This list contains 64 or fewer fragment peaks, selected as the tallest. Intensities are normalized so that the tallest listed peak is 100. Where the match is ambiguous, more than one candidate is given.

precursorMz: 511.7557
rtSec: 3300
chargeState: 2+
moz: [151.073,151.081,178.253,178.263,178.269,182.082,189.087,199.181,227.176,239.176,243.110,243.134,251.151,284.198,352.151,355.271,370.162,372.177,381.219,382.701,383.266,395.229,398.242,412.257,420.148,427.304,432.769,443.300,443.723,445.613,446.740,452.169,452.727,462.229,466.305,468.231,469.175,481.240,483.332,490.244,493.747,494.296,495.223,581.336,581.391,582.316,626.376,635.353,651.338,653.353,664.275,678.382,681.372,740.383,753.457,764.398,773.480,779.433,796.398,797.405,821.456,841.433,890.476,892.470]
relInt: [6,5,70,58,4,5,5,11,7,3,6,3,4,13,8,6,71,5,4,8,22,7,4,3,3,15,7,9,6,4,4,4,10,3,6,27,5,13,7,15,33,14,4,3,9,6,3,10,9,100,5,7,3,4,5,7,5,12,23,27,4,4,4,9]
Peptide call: LEEPLASTY
Estimated confidence: 99%
PTMs: none
Formula: C46H71N9O17
Theoretical neutral mass: 1021.4968 Da
Mass error: +0.1 ppm
Share of listed intensity explained: 27%
Cleavages seen: 6 of 8
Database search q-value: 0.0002
Source protein: Ras GTPase-activating-like protein IQGAP1 (IQGAP1, P46940)
Location: 250-258
Precursor neutral mass: 1021.497 Da
Matched peaks: 182.082 [y1], 243.134 [b2], 352.151 [y3-H2O], 370.162 [y3], 372.177 [b3], 582.316 [b5], 651.338 [y6], 653.353 [b6], 740.383 [b7], 841.433 [b8]

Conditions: Organism(s): Homo sapiens. Recorded for this sample: material: brain tumor tissue; clinical group: medulloblastoma; extract: HLA class I immunoprecipitation (W6/32). The workflow contained no protease digestion step. Data were collected with CID fragmentation on Orbitrap Fusion Lumos.